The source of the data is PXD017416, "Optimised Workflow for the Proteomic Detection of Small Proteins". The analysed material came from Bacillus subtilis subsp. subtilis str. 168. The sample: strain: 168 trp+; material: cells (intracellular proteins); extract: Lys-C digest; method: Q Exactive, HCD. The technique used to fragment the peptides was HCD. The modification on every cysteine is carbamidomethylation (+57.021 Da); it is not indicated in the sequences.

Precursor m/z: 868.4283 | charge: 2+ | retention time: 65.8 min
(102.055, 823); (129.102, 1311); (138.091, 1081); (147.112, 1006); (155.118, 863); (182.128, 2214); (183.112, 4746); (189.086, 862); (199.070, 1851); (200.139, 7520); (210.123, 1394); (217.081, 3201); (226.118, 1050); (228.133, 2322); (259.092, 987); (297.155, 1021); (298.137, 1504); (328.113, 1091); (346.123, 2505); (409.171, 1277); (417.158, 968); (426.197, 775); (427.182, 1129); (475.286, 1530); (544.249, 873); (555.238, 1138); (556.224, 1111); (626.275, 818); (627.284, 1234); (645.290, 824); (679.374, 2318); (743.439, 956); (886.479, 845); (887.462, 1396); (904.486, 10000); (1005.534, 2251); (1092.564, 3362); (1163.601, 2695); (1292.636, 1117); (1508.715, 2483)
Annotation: immonium E (102.055), y1-18 (129.102), y1 (147.112), internal ST (189.086), internal SE-18 (199.070), a2 (200.139), b2-18 (210.123), internal SE (217.081), internal PQ (226.118), b2 (228.133), internal EE (259.092), b3-18 (297.155), b3-17 (298.137), internal SEE-18 (328.113), internal SEE (346.123), internal SEEA (417.158), b4-18 (426.197), b4-17 (427.182), y4 (475.286), internal PQGFN (544.249), b5-18 (555.238), b5-17 (556.224), b6-18 (626.275), y6 (679.374), y8-18 (886.479), y8-17 (887.462), y8 (904.486), y9 (1005.534), y10 (1092.564), y11 (1163.601), y12 (1292.636), y14 (1508.715)
Rank 1: QVSEEASTPQGFNTLK
How sure: 0.99
Modified residues: none
Elemental formula: C74H118N20O28
Calculated mass: 1734.8424 Da
Bonds covered: 9 of 15
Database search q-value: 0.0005
Termini: one end was not made by the enzyme